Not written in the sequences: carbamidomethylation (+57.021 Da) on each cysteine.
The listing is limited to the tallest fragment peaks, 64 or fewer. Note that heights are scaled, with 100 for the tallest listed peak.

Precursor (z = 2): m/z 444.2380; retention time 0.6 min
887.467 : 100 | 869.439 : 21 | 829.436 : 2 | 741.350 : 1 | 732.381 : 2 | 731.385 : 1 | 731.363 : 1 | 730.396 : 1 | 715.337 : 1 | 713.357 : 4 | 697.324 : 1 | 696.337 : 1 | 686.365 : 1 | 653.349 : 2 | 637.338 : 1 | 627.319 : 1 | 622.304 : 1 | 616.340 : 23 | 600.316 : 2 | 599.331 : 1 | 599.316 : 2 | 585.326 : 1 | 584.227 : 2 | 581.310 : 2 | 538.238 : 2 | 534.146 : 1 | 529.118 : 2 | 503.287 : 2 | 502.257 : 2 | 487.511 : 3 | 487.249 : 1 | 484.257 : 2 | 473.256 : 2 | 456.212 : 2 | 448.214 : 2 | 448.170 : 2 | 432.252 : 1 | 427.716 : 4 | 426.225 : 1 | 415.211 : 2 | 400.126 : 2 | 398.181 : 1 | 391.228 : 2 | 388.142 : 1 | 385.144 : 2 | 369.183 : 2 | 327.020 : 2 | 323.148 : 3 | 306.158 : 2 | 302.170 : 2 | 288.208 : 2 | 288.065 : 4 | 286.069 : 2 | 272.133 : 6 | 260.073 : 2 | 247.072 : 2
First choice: RDPSKER
Confidence: probable
Elemental formula: C35H62N14O13
Calculated mass: 886.4621 Da
Precursor mass error: -0.7 ppm
Intensity explained: 60%
Bonds covered: 5 of 6
Interpreted peaks: 432.252 y3, 616.340 y5, 731.363 y6, 272.133 b2, 369.183 b3, 456.212 b4, 713.357 b6, 502.257 y4-17, 599.316 y5-17, 696.337 b6-17, 887.467 precursor

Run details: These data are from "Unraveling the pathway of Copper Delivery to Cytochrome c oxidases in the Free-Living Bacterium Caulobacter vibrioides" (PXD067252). The biological source of the sample is Caulobacter vibrioides NA1000. Recorded for this sample: strain: NA1000; material: whole cells. Cleaved with trypsin. Measured on timsTOF Pro.